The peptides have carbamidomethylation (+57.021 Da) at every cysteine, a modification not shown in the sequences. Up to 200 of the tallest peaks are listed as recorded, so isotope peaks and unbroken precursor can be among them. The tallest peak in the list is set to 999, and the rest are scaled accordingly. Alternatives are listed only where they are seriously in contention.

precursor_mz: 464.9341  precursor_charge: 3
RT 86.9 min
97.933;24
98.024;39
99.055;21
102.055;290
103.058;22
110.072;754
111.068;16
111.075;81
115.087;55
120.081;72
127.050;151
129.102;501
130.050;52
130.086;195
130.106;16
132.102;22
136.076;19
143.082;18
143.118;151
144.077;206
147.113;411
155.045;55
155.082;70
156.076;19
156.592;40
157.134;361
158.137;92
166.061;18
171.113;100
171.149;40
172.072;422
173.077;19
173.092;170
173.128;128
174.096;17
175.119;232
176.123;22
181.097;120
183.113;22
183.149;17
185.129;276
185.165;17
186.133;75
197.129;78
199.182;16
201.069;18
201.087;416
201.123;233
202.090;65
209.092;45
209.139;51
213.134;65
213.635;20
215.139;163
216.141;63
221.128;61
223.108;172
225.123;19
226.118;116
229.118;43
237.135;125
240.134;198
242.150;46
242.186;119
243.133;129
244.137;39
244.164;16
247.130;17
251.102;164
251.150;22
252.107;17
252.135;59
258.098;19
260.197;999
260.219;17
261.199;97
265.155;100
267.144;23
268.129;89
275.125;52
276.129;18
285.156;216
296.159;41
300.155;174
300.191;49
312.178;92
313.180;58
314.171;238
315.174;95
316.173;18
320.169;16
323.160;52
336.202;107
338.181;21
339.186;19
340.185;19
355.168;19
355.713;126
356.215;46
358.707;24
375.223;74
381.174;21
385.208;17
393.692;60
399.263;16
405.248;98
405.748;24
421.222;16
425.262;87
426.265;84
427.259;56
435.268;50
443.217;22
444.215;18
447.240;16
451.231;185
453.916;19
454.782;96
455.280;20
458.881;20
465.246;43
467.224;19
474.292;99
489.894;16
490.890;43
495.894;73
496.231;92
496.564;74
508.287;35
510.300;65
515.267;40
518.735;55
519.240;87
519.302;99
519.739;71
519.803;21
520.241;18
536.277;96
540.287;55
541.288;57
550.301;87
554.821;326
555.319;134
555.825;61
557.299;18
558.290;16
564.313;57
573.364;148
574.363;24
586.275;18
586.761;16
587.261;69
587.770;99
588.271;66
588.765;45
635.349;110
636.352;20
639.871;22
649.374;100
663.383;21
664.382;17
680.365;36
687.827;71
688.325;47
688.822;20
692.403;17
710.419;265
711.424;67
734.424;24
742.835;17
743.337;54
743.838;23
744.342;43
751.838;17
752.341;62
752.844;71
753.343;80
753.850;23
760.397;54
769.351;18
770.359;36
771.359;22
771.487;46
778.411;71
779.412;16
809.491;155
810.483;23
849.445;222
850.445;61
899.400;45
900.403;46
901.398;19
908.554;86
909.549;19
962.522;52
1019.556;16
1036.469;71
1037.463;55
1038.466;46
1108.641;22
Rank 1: NGLAEVVHVVDLK, probability 0.99
Modifications: none
Formula: C62H105N17O19
Theoretical neutral mass: 1391.7773 Da
Precursor mass error: +2.3 ppm
Explained peaks: 260.197 is y2, 110.072 is imm H, 129.102 is y1-H2O, 172.072 is b2, 147.113 is y1, 554.821 is y10^2, 102.055 is imm E, 710.419 is y6, 314.171 is internal LAE, 285.156 is b3, 144.077 is a2, 130.086 is y1-NH3, 451.231 is internal HVVD, 300.155 is internal AEV, 809.491 is y7, 573.364 is y5, 555.319 is y10^2 iso1, 355.713 is y6^2, 242.186 is y2-H2O, 336.202 is internal VVH, 519.302 is y9^2, 474.292 is y4, 405.248 is y7^2, 261.199 is y2 iso1, 454.782 is y8^2, 315.174 is internal LAE iso1, 268.129 is b3-NH3, 908.554 is y8, 111.075 is imm H iso1, 375.223 is y3, 711.424 is y6 iso1, 510.300 is y9-H2O^2, 555.825 is y10^2 iso2, 155.045 is b2-NH3, 435.268 is internal VVHV, 356.215 is y6^2 iso1, 242.150 is internal GLA, 465.246 is internal EVVH, 296.159 is internal LAE-H2O, 405.748 is y7^2 iso1, 574.363 is y5 iso1, 267.144 is b3-H2O, 639.871 is y12^2, 103.058 is imm E iso1, 1108.641 is y10, 338.181 is b4-H2O, 519.803 is y9^2 iso1, 455.280 is y8^2 iso1, 173.077 is b2 iso1, 467.224 is b5-H2O, 692.403 is y6-H2O, 130.106 is y1-H2O iso1

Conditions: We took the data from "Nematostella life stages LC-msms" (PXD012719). The sample is from Nematostella vectensis. The digest was prepared with trypsin. Fragment spectra were generated by HCD and measured on Q Exactive.